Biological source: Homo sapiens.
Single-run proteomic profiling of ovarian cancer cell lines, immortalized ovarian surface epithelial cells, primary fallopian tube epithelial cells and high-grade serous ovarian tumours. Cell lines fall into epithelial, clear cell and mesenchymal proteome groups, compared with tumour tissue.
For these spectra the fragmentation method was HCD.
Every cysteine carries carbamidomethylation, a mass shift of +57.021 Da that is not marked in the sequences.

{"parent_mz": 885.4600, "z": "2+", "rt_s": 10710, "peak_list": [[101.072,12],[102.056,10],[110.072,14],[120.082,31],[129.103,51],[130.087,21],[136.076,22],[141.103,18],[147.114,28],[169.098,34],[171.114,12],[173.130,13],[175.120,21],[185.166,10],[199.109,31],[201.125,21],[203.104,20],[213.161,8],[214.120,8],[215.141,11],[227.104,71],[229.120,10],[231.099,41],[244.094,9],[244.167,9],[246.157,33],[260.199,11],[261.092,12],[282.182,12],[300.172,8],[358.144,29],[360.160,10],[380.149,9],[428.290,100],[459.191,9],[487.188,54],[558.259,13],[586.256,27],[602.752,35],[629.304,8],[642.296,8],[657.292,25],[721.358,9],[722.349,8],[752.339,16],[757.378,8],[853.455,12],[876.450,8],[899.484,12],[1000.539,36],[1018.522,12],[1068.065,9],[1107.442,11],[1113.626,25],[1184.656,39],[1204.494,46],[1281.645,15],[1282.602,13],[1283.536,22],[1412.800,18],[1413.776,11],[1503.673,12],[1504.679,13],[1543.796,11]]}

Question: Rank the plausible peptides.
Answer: PEMEVALTEDQVPALK
Estimated probability: 99%
Alternatives: none close

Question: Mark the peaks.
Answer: 101.072: Q immonium, 102.056: E immonium, 129.103: y1-H2O, 130.087: y1-NH3, 141.103: PA-CO internal, 147.114: y1, 169.098: PA internal, 171.114: VA internal, 199.109: a2, 201.125: EV-CO internal, 203.104: TE-CO internal, 215.141: LT internal, 227.104: b2, 229.120: EV internal, 231.099: TE internal, 244.094: DQ internal, 260.199: y2, 261.092: EM internal, 282.182: PAL internal, 358.144: b3, 360.160: MEV internal, 428.290: y4, 459.191: a4, 487.188: b4, 558.259: a5, 586.256: b5, 629.304: a6, 657.292: b6, 876.450: prec-H2O^2, 899.484: y8, 1000.539: y9, 1113.626: y10, 1184.656: y11, 1543.796: y14

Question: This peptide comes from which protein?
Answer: Microtubule-associated protein 4 (MAP4, P27816), residues 538 to 553.

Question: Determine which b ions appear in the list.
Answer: b2, b3, b4, b5 and b6.

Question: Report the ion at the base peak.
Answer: m/z 428.290 is labelled y4, which refers to the last 4 residues (PALK), charge 1+.

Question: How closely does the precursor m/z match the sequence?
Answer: Referenced to the computed m/z of 885.4531, the error is +7.8 ppm.